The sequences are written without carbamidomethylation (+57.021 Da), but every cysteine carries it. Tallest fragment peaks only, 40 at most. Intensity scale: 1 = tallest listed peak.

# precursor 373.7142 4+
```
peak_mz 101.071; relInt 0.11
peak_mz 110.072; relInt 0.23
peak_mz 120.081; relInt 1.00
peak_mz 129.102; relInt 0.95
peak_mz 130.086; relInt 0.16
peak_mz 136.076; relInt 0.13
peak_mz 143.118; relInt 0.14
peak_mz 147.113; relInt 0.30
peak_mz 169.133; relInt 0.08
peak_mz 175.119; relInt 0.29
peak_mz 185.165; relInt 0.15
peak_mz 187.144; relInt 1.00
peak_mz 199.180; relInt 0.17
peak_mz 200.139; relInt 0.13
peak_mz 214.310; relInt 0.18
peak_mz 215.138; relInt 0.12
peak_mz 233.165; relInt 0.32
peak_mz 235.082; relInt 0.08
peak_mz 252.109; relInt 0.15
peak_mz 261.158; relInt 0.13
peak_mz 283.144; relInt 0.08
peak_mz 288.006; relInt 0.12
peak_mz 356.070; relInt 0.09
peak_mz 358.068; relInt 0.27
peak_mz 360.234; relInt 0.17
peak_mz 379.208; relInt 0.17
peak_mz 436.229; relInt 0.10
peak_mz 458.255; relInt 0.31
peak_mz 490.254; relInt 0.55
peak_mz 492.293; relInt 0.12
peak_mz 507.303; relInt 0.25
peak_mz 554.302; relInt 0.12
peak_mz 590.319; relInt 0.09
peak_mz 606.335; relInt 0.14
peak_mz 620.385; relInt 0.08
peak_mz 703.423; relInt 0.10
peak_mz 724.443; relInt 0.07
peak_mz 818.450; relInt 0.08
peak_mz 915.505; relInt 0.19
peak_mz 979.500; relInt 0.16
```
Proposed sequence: TLVAKPDM[+15.9949]LFGKR (0.99)
Mods: oxidation on M8 | Explained intensity: 55% | Cleavages seen: 7 of 12 | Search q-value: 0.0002 | Measured neutral mass: 1490.828 Da | Residues whose order the peaks leave open: T1-L2, V3-A4, P6-M8, G11-K12
Peak annotations:
- imm. F, 120.08
- y1, 175.12
- a2, 187.14
- AK internal, 200.14
- b2, 215.14
- LF-CO internal, 233.17
- LF internal, 261.16
- y3, 360.23
- y8-CH4SO++, 458.26
- y8++, 490.25
- y4, 507.30
- y9++, 554.30
- y5, 620.39
- y6-CH4SO, 703.42
- y7-CH4SO, 818.45
- y8-CH4SO, 915.51
- y8, 979.50

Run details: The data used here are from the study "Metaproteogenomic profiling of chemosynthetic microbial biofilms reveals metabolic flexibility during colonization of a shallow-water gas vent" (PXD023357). Experimental condition: organism: microbial mat metagenome (Epsilon- and Gammaproteobacteria); material: filamentous microbial biofilm; setting: shallow-water marine gas vent, about 3 m depth; extract: total protein, Laemmli buffer and urea, in-gel trypsin digest; method: label-free nanoLC-MS/MS, C18, Q Exactive HF, data-dependent acquisition. Protease used: trypsin.